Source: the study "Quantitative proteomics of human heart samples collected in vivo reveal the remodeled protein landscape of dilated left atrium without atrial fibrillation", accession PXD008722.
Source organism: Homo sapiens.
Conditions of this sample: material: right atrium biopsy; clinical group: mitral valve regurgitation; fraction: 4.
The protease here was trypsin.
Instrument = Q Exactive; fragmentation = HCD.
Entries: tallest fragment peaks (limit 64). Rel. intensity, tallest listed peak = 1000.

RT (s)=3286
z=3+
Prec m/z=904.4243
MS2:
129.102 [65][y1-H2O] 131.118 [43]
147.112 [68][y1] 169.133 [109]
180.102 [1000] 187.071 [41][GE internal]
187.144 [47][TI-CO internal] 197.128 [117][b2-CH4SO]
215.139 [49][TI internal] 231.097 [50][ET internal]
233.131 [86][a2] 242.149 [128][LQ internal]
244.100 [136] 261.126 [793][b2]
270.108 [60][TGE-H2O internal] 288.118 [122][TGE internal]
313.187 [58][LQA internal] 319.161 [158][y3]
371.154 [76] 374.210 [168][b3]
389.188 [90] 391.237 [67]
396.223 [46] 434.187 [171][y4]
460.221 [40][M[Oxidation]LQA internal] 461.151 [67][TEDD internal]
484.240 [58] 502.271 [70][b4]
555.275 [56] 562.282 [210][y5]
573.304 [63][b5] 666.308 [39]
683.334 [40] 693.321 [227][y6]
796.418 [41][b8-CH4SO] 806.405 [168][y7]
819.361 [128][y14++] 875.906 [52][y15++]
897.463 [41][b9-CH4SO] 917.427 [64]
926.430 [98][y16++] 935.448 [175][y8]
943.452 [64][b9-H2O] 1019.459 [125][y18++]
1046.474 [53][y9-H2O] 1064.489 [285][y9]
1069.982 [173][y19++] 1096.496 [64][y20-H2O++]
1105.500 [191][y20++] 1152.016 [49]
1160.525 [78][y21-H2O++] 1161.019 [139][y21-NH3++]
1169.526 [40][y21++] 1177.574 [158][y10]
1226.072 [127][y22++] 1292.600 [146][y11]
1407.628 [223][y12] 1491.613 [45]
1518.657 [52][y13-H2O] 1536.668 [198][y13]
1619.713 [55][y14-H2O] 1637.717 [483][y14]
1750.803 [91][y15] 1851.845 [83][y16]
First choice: IM[Oxidation]LQATGETITEDDIEELMKDGDK
Certainty: 0.99
Mods: oxidation on M2 | Elemental formula: C112H187N27O46S2 | Bonds covered: 20 of 23 | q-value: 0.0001 | Observed mass: 2710.251 Da | Order not fixed by the main ion series: I1-M2, G7-E8, G22-D23